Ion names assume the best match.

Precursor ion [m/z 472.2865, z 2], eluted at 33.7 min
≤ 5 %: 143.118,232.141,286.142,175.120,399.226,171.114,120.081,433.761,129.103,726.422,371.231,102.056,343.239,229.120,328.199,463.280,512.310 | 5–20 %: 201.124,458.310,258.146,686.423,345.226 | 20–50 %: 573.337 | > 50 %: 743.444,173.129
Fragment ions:
ion	m/z
y1 +R	175.120
y2 +G	232.141
y3 +L	345.226
y4 +L	458.310
y5 +D	573.337
y6 +L	686.423
y7 +G	743.444
b2 +SL	201.124
b3 +G	258.146
b4 +L	371.231
y3-NH3	328.199
y7-NH3	726.422
a2	173.129
parent-H2O++	463.280
int. LG-CO	143.118
int. LG	171.114
int. LD	229.120
int. GLD	286.142
int. LGLD	399.226
Top hit: SLGLDLLGR
Certainty: 0.99
PTMs: none
Share of listed intensity explained: 96%
Precursor neutral mass: 942.558 Da

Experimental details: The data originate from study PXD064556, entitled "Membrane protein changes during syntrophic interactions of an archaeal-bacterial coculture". Organisms in this study: Nitratidesulfovibrio vulgaris str. Hildenborough and Methanococcus maripaludis S2. Digestion of the proteins employed trypsin. Note that the data were acquired on Orbitrap Exploris 480 with HCD fragmentation.